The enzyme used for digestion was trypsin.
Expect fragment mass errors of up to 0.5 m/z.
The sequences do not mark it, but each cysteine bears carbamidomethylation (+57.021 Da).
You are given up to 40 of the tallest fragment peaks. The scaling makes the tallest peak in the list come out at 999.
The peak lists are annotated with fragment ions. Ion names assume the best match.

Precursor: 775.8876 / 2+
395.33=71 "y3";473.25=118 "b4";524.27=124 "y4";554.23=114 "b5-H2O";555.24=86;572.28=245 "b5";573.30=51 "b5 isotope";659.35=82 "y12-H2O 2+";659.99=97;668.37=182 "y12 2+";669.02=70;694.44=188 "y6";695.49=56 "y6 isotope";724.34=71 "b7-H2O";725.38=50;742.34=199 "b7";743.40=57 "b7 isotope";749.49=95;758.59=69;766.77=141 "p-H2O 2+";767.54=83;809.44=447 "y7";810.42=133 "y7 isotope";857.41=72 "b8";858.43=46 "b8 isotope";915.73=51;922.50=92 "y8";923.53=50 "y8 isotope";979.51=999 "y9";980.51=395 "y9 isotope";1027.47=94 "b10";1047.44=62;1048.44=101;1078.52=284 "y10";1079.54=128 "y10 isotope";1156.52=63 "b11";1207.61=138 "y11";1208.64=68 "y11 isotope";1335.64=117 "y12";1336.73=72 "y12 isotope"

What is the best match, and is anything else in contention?
SQQEVGIDGLEFTK
Reliability: very strong

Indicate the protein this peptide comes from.
T-complex protein 11-like protein 1 (A0A8W8JBW4), residues 264 to 277 (other genes whose proteins hold it: 1).

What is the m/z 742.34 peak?
Ion: b7. m/z: 742.34. Corresponds to the first 7 residues (SQQEVGI), charge 1+.